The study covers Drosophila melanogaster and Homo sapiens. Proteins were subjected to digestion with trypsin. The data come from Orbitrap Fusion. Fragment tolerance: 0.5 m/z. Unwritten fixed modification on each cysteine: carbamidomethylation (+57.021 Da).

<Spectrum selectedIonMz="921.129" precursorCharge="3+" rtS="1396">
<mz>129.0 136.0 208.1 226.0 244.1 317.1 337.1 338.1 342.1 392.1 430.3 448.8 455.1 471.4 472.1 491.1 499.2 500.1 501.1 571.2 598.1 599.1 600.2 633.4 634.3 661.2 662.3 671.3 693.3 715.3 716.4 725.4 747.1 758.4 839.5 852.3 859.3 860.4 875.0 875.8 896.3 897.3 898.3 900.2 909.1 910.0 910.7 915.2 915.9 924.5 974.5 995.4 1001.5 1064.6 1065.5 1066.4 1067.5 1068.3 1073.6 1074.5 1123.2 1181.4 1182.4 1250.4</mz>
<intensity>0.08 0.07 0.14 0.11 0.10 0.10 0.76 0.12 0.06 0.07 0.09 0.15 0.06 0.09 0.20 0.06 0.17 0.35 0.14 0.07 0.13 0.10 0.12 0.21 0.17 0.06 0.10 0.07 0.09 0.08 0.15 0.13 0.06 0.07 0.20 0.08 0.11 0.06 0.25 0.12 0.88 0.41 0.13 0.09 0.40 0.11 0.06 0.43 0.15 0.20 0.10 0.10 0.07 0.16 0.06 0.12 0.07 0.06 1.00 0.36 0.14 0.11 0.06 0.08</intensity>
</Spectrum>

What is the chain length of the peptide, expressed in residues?
The peptide is 25 residues long.

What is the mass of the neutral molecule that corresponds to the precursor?
Take the m/z, subtract 1.00728, multiply what remains by 3, and you get 2760.365 Da.

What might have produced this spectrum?
QPQYVPTMPNSSHLDAVPQATPINR, probability 0.99

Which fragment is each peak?
- y(5)+, 600.2
- y(6)+, 671.3
- y(8)+, 896.3
- y(8)++, 448.8
- y(9)+, 995.4
- y(10)+, 1066.4
- y(11)+, 1181.4
- y(17)++, 909.1
- y(18)++, 974.5
- y(20)++, 1073.6
- b(2)+, 226.0
- y(17)-H2O++, 900.2
- y(20)-H2O++, 1064.6
- b(2)-H2O+, 208.1
- b(3)-NH3+, 337.1
- b(4)-NH3+, 500.1
- b(13)-H2O++, 725.4
- b(15)-H2O++, 839.5
- b(16)-H2O++, 875.0
- b(17)-H2O++, 924.5
- y(4)+ or b(4)-H2O+, 499.2
- y(13)++ or y(20)+++, 716.4
- y(21)++ or b(21)-H2O++, 1123.2
- precursor-H2O+++, 915.2
- Imm-Y, 136.0
- b(4)-NH3+ isotope, 501.1
- y(8)+ isotope, 897.3
- y(10)+ isotope, 1067.5
- y(11)+ isotope, 1182.4

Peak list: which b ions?
b2.

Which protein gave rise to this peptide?
GH08712p (Snr1, Q24090, Drosophila melanogaster), residues 113 to 137.

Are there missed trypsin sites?
It has none.

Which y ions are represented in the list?
y5, y6, y8, y9, y10, y11, y17, y18 and y20.